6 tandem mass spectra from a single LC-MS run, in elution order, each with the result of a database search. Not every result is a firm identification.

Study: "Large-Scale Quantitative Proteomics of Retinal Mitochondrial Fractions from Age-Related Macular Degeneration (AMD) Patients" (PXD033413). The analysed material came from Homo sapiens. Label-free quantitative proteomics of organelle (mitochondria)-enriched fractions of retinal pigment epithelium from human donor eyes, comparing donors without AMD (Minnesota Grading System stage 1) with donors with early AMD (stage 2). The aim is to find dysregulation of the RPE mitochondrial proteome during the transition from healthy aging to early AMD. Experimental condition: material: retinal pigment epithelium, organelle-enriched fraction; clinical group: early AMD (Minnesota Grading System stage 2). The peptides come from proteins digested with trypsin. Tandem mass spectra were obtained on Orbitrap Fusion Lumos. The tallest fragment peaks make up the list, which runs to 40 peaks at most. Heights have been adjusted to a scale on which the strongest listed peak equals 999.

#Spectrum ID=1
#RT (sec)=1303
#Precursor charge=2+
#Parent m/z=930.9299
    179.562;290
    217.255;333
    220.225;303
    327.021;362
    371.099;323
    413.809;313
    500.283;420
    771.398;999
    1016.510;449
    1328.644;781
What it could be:
- TDTQSPTNTGSPSSPQQK - 60%
Identified fragments: y7 771.398, y13 1328.644, y10 1016.510, y4 500.283

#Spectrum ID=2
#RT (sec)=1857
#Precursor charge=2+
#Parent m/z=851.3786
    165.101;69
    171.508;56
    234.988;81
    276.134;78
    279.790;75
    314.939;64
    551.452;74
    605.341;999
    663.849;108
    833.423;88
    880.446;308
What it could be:
- FQEQEC[+57.0215]PPSPEPTR - 60%
Identified fragments: y8 880.446, b2 276.134

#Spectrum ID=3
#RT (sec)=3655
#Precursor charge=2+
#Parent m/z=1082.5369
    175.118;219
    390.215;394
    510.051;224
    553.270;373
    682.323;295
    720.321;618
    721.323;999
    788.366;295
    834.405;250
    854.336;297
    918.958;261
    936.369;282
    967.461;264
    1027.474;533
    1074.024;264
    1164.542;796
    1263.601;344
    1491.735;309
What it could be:
- ISGASEKDIVHSGLAYTMER - 90%
Identified fragments: y10 1164.542, y9 1027.474, y11 1263.601, y13 1491.735, b8 788.366, parent-17^2+ 1074.024, y1 175.118

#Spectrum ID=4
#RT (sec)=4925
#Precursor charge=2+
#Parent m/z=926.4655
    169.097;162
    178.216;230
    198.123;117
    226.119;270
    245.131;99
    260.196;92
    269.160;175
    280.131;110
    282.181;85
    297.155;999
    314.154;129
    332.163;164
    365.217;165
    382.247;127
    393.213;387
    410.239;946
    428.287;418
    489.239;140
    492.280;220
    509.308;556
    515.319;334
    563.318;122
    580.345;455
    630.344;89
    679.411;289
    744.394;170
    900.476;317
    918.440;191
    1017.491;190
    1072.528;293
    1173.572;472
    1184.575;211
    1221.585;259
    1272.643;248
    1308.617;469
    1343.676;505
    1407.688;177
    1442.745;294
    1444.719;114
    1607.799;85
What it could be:
- LMSLVSGFVEGKDEQGR - 99%
Identified fragments: y12 1308.617, y11 1221.585, y9 1017.491, y13 1407.688, b3 332.163, y4 489.239, b3-18 314.154, b2 245.131, y15 1607.799

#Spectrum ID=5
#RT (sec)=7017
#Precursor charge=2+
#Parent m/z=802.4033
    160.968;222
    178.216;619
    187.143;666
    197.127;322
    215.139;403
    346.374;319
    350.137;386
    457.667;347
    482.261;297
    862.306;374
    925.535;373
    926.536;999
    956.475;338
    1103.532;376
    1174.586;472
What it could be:
- LTSQAFIETMFTSK - 90%
Identified fragments: a2 187.143, y10 1174.586, b2 215.139, y9 1103.532, y8 956.475, b2-18 197.127, y4 482.261

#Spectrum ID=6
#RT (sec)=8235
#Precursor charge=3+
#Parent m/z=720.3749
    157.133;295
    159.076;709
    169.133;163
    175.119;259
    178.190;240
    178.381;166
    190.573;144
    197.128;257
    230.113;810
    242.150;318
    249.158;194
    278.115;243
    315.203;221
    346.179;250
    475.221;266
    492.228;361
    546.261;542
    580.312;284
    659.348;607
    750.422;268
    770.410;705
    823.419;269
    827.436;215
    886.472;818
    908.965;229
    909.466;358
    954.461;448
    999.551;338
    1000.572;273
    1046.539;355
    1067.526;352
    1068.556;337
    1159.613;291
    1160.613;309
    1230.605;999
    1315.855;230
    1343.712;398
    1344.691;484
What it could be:
- SAAIYNPVIYIMMNKQFR - 99%
Identified fragments: y9 1230.605, b3 230.113, b2 159.076, y12^2+ 770.410, y7 954.461, y10 1343.712, y14^2+ isotope 909.466, y6 823.419, y1 175.119, y14^2+ 908.965, y13^2+ 827.436